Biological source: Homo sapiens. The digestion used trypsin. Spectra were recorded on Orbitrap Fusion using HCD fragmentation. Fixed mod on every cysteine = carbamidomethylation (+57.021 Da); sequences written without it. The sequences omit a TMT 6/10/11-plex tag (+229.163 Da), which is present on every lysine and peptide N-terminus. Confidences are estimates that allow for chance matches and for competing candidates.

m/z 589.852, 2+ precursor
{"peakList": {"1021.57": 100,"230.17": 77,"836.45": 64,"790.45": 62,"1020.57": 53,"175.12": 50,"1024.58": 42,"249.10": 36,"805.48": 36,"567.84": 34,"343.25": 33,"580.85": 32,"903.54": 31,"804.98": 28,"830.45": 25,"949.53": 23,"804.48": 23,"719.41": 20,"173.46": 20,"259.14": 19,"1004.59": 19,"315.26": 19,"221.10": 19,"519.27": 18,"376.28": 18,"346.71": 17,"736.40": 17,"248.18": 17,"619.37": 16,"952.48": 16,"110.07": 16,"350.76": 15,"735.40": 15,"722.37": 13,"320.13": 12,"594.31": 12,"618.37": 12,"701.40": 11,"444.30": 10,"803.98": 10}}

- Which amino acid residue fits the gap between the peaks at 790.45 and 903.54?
  A difference of 113.09 is observed; it matches leucine or isoleucine (L/I), residue mass 113.08.

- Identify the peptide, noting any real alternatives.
  LTSTSAITR (99%)

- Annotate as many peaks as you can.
  175.12 → y1
735.40 → y7
836.45 → y8
343.25 → b1
444.30 → b2
719.41 → b5
790.45 → b6
903.54 → b7
1004.59 → b8
259.14 → y2-17
701.40 → b5-18
315.26 → a1
580.85 → p-18^2+
230.17 → whole tag

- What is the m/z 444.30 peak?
  The signal at m/z 444.30 is annotated b2: the first 2 residues (LT), charge 1+.

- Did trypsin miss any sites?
  Zero missed sites.